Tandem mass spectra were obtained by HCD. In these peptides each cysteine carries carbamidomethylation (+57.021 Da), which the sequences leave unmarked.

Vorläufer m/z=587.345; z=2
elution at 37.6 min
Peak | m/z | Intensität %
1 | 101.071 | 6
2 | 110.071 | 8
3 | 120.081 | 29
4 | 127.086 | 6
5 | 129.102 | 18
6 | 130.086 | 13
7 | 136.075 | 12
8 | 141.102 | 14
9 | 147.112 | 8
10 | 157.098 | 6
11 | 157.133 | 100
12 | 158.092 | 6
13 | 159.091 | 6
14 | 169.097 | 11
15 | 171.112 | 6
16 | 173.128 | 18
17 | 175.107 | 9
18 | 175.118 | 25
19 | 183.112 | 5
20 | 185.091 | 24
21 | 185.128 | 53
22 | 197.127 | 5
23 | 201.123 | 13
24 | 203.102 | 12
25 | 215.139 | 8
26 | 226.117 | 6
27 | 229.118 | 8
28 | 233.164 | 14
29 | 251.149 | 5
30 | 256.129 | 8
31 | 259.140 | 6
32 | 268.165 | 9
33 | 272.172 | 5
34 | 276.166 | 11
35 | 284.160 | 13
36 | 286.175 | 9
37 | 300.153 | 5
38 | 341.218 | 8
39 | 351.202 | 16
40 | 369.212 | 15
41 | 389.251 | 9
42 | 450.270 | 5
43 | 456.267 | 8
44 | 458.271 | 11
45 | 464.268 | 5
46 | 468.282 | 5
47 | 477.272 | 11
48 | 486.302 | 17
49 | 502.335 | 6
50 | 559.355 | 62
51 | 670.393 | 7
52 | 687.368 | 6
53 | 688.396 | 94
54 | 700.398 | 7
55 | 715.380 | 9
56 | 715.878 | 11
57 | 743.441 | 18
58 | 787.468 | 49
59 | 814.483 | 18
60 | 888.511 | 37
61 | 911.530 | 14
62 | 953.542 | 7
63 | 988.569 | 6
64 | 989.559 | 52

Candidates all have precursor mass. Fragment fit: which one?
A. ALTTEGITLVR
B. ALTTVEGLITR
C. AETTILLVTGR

ALTTVEGLITR, listed as B. b and y ions matched: 6 for A, 11 for B and 1 for C.

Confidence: high, 99%
Interpreted peaks:
175.12 y1+
276.17 y2+
389.25 y3+
502.34 y4+
559.36 y5+
688.40 y6+
787.47 y7+
888.51 y8+
989.56 y9+
185.13 b2+
286.18 b3+
158.09 y1-NH3+
259.14 y2-NH3+
670.39 y6-H2O+
268.17 b3-H2O+
369.21 b4-H2O+
468.28 b5-H2O+
157.13 a2+
171.11 int(GL)
173.13 int(TV-CO)
175.11 int(TT-CO)
183.11 int(TV-H2O)
185.09 int(TT-H2O)
197.13 int(LT-H2O)
201.12 int(TV)
203.10 int(TT)
215.14 int(LT)
229.12 int(VE)
300.15 int(EGL)